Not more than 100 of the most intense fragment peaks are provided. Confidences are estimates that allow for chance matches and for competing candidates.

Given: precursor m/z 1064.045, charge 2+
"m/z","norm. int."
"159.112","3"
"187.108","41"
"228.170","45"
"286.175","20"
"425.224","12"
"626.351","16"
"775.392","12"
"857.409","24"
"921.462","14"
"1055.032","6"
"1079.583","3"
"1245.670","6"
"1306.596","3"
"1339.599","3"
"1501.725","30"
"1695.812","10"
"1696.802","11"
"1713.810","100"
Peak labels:
* 425.22 = y3 +FMK
* 1079.58 = y9
* 1501.73 = y13
* 1713.81 = y15 +PN(+0.98)
* 857.41 = y15^2+
* 921.46 = y16^2+ +K
* 187.11 = b2 +SV
* 286.18 = b3 +V
* 626.35 = b6 +KPN(+0.98)
* 1695.81 = y15-H2O
* 1696.80 = y15-NH3
* 159.11 = a2
* 1055.03 = prec-H2O^2+
* 228.17 = VK internal
Matches:
1. SVVKPN(+0.98)SYGDIKNLADFMK [90%]
Mods: deamidation on N6
Elemental formula: C95H151N23O30S
Theoretical neutral mass: 2126.0718 Da
Matched intensity: 93%

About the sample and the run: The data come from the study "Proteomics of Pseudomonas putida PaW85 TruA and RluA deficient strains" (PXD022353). The sample analysed here came from Pseudomonas putida KT2440. Recorded for this sample: strain: PaW85 (KT2440 isogenic); material: whole cells; genotype: wild type; medium: M9 glucose + casamino acids; time: mid-log phase. Enzymatic digestion was performed using trypsin. MS instrument: LTQ Orbitrap XL.